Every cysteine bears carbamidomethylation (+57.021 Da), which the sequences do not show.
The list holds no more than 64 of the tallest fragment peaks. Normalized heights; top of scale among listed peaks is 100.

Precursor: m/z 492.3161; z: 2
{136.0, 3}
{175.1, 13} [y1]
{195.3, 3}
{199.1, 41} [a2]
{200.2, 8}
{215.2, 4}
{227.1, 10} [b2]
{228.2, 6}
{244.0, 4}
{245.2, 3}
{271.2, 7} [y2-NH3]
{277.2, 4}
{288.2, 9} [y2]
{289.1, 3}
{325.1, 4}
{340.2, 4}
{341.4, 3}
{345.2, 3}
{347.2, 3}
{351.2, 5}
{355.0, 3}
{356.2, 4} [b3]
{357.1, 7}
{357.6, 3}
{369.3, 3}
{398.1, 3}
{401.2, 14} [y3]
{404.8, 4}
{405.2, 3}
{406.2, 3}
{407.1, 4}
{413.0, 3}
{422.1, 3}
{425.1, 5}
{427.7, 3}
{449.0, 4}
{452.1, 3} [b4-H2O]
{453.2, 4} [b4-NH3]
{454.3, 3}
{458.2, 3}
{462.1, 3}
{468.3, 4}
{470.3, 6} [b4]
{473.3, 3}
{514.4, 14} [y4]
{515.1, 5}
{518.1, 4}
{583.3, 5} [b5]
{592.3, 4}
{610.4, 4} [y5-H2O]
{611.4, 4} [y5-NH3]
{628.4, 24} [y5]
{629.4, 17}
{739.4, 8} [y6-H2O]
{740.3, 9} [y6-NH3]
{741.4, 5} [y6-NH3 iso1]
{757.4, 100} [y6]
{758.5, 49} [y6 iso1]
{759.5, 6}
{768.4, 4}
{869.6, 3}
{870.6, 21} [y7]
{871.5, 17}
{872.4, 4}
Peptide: LLENLLLR (99%)
Modified residues: none; Chemical formula: C45H82N12O12; Precursor error: +0.1 ppm; Protein's organism: Trichodesmium erythraeum

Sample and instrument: Taxonomy: Trichodesmium erythraeum IMS101. The sample: strain: IMS101. The sample was digested using trypsin. The experiment used Orbitrap Fusion as its mass spectrometer. Fragment m/z values are accurate only to about 0.5.